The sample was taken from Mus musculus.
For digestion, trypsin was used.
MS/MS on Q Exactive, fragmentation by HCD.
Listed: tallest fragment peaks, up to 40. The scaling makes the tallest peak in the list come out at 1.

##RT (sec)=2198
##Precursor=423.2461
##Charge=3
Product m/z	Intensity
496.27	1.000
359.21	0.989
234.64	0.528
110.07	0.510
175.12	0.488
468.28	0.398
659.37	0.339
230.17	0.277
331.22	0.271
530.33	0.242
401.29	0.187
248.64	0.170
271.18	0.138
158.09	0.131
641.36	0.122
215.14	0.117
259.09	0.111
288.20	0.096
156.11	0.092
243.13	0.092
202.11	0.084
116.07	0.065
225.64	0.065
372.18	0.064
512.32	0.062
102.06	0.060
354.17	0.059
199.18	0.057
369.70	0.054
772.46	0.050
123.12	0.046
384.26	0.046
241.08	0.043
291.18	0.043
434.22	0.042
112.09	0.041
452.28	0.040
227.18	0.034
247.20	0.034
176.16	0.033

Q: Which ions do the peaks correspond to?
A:
175.12 → y1 +R
288.20 → y2 +L
401.29 → y3 +L
530.33 → y4 +E
659.37 → y5 +E
772.46 → y6 +I
359.21 → b1 +(+229.16)-E
496.27 → b2 +H
248.64 → b2++
369.70 → b4++ +IE
434.22 → b5++ +E
158.09 → y1-NH3
271.18 → y2-NH3
384.26 → y3-NH3
512.32 → y4-H2O
641.36 → y5-H2O
331.22 → a1
468.28 → a2
199.18 → int(LL-CO)
215.14 → int(IE-CO)
227.18 → int(LL)
241.08 → int(EE-H2O)
243.13 → int(IE)
259.09 → int(EE)
354.17 → int(IEE-H2O)
372.18 → int(IEE)
102.06 → Imm-E
110.07 → Imm-H
112.09 → Imm-R-NH3
230.17 → intact tag

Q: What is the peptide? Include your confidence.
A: (+229.16)-EHIEELLR, 0.99

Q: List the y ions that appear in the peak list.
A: y1, y2, y3, y4, y5 and y6.

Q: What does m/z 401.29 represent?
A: m/z 401.29 corresponds to y3, i.e. the last 3 residues (LLR), charge 1+.

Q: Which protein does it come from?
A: COP9 signalosome complex subunit 2 (Cops2, P61202), residues 345 to 352.